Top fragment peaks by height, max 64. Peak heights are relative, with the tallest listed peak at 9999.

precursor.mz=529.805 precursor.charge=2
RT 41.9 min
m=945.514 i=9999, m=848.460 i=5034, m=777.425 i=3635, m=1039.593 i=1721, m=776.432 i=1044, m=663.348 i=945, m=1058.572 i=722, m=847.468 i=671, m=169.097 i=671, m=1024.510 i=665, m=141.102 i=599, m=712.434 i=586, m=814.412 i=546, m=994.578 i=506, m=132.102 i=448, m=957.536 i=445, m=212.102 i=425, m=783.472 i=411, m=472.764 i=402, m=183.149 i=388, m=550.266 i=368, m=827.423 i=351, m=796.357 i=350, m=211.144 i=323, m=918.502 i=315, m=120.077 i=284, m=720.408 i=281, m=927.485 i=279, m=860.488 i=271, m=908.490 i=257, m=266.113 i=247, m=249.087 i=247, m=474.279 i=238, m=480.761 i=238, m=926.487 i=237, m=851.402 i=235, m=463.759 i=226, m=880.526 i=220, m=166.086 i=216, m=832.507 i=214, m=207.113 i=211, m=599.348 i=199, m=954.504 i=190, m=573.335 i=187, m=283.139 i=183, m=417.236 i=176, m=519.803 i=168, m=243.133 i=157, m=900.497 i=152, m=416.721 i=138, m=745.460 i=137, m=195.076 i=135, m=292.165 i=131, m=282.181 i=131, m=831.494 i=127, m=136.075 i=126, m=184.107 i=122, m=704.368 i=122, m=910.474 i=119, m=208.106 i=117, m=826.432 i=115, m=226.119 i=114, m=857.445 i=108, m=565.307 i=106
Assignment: IPAGFRPSTL
ID confidence: firm
Mods: none
Chemical formula: C49H79N13O13
Cleavages seen: 7 of 9
Protein match: Nephrocystin-1 (NPHP1, O15259)
Peak labels: 132.102 = y(1) | 141.102 = internal-PA-28 | 169.097 = internal-PA | 183.149 = a(2) | 211.144 = b(2) | 226.119 = internal-PAG | 282.181 = b(3) | 417.236 = y(4) | 573.335 = y(5) | 720.408 = y(6) | 777.425 = y(7) | 848.460 = y(8) | 910.474 = b(9)-17 | 945.514 = y(9)
Apparently also in the isolation window: NPALLRDM(+15.99)L/2 at m/z 529.79, with 212.102 = b(2) | 283.139 = b(3) | 550.266 = y(4) | 663.348 = y(5) | 776.432 = y(6) | 847.468 = y(7)

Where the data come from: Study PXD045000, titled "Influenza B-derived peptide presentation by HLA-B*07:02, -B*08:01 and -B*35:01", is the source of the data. Organism of origin: Homo sapiens. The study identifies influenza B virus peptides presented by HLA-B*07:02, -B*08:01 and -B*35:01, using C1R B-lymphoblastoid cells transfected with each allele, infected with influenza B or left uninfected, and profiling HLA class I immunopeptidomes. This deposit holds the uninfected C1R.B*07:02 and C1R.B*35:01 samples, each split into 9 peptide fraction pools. Sample conditions: strain: C1R.B*07:02; material: B-lymphoblastoid cells; genotype: transfected with HLA-B*07:02; treatment: uninfected; extract: HLA class I peptides immunopurified with W6/32 antibody; fraction: pool 7. Digestion enzyme: none used. Which instrument? Q Exactive.